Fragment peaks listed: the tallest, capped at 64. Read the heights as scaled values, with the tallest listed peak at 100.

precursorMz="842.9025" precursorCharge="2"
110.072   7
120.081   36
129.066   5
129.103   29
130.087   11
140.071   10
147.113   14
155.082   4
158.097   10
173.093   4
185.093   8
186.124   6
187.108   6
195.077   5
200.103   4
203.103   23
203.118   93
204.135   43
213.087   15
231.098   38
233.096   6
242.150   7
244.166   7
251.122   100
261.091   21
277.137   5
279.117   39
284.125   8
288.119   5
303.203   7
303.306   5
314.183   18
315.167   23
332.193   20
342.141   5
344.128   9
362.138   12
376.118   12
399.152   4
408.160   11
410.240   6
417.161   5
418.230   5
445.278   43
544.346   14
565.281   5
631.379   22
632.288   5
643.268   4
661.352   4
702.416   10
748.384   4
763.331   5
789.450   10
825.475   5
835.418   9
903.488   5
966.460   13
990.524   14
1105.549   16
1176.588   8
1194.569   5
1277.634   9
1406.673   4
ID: FMETADSNSASVLQGK
Confidence: 99%
Mods: none; Formula: C70H113N19O27S; Share of listed intensity explained: 71%; Bond coverage: 14 of 15; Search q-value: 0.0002; Species: Mus musculus; Precursor neutral mass: 1683.790 Da; Order not shown by the fragments: F1-M2
Labelled peaks:
147.113	y1 +K
204.135	y2 +G
332.193	y3 +Q
445.278	y4 +L
544.346	y5 +V
631.379	y6 +S
702.416	y7 +A
789.450	y8 +S
903.488	y9 +N
990.524	y10 +S
1105.549	y11 +D
1176.588	y12 +A
1277.634	y13 +T
1406.673	y14 +E
279.117	b2 +FM
408.160	b3 +E
129.103	y1-H2O
130.087	y1-NH3
186.124	y2-H2O
187.108	y2-NH3
314.183	y3-H2O
315.167	y3-NH3
251.122	a2
155.082	int. TA-H2O
173.093	int. TA
203.103	int. ET-CO
213.087	int. ET-H2O
231.098	int. ET
233.096	int. ME-CO
242.150	int. LQ
261.091	int. ME
288.119	int. TAD
344.128	int. MET-H2O
362.138	int. MET
417.161	int. ETAD
120.081	imm(F)

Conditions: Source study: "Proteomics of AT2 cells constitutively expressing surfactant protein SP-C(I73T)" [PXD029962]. Sample organism: Mus musculus. The sample: strain: C57BL/6J; material: isolated lung alveolar type 2 cells; genotype: wild type (WT/CreERT). Digested with trypsin. Instrument: Q Exactive HF; fragmentation: HCD.